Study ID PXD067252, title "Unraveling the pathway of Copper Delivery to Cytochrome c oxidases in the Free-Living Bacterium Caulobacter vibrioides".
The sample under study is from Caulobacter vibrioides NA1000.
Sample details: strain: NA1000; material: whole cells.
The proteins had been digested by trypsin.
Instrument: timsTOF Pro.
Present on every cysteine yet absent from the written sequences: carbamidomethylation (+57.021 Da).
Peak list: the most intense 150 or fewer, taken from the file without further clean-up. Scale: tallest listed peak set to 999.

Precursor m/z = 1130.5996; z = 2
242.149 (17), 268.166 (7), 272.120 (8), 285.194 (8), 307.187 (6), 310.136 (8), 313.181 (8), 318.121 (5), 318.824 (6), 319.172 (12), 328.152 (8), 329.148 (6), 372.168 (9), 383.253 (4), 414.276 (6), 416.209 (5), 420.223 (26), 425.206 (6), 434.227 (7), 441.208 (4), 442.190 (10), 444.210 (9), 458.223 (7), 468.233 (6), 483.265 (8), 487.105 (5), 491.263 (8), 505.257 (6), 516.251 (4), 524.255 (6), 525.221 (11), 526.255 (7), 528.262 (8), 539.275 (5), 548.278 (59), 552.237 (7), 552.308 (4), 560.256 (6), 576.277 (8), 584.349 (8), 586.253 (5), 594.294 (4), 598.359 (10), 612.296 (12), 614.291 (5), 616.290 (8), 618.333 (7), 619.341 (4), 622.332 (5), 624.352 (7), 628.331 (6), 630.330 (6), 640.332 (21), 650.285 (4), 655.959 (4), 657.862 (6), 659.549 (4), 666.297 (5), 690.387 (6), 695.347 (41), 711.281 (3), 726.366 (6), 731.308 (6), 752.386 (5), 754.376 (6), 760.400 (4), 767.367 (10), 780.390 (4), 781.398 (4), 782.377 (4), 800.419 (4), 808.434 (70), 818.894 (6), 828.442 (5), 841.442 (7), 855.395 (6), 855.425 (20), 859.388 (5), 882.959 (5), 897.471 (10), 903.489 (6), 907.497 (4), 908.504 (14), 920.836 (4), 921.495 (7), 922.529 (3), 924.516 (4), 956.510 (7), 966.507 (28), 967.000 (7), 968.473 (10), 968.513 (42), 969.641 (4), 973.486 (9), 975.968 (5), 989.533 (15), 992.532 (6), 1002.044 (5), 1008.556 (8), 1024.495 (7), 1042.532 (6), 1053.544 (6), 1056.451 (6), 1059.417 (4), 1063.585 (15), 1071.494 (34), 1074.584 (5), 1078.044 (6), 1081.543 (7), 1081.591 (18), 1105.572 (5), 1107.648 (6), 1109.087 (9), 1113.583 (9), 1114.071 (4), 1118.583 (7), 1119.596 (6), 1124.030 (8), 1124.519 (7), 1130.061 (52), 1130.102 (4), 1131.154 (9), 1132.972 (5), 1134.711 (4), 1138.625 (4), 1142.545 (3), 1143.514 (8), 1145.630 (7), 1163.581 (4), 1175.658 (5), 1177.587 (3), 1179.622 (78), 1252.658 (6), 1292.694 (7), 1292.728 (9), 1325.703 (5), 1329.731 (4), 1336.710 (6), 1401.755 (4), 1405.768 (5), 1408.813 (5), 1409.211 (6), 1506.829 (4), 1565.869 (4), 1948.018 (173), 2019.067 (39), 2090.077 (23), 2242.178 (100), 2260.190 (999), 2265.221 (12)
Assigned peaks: 319.172 = y3 +SGR, 420.223 = y4 +T, 491.263 = y5 +A, 548.278 = y6 +G, 695.347 = y7 +F, 808.434 = y8 +L, 907.497 = y9 +V, 1008.556 = y10 +T, 1179.622 = y12 +GN, 1292.694 = y13 +I, 1405.768 = y14 +L, 1506.829 = y15 +T, 1948.018 = y19, 2019.067 = y20 +A, 2090.077 = y21 +A, 242.149 = b3 +GLA, 539.275 = b6 +APE, 640.332 = b7 +T, 754.376 = b8 +N, 855.425 = b9 +T, 968.513 = b10 +L, 1081.591 = b11 +I, 1138.625 = b12 +G, 1252.658 = b13 +N, 1565.869 = b16 +TVL, 1105.572 = y11-NH3, 622.332 = b7-H2O, 1063.585 = b11-H2O, 2260.190 = p, 328.152 = internal PET
Proposed sequence: GLAAPETNTLIGNTVLFGATSGR
How sure: firm
PTMs: none | Chemical formula: C98H162N28O33 | Monoisotopic mass: 2259.1859 Da | Precursor mass error: -0.6 ppm | Share of listed intensity explained: 65% | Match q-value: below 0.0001 | From protein: Glutamate synthase [NADPH] large chain (gltB, A0A0H3CDU5) | Location: 1341-1363 | Species: Caulobacter vibrioides | Observed mass: 2259.185 Da